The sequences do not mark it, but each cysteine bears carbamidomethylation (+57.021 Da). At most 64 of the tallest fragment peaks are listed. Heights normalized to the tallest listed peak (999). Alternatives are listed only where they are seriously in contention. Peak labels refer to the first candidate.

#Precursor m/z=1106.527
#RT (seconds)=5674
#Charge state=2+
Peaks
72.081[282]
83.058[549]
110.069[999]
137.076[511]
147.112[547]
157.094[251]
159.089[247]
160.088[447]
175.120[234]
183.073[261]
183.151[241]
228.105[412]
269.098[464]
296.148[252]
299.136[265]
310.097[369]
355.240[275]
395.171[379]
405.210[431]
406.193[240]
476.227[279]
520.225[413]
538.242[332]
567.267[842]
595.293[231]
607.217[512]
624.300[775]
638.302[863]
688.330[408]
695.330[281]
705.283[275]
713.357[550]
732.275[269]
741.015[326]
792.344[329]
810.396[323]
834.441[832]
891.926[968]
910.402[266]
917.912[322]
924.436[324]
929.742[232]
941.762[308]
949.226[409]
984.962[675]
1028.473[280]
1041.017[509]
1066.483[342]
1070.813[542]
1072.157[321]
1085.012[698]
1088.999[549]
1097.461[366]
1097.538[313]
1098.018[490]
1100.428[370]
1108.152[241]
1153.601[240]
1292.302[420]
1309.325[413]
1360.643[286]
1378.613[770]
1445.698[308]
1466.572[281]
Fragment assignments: 147.112 [y1 +K] | 624.300 [y5] | 834.441 [y7 +PL] | 891.926 [y17++] | 984.962 [y18++ +W] | 1028.473 [y19++ +S] | 157.094 [b1 +(+43.01)-L] | 567.267 [b4 +SWH] | 638.302 [b5 +A] | 695.330 [b6 +G] | 910.402 [b9 +GTG] | 1378.613 [b13] | 405.210 [y3-H2O] | 406.193 [y3-NH3] | 1097.538 [parent-H2O++] | 1098.018 [parent-NH3++] | 688.330 [int PLSNEF] | 110.069 [imm. H] | 159.089 [imm. W]
Peptide: (+43.01)-LSWHAGGTGGTYFPLSNEFK
Probability correct: 80%
Also possible: none
Neutral mass: 2211.039 Da

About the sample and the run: Organism(s): Haloferax mediterranei ATCC 33500. The peptides come from proteins digested with trypsin. Spectra were acquired by CID fragmentation.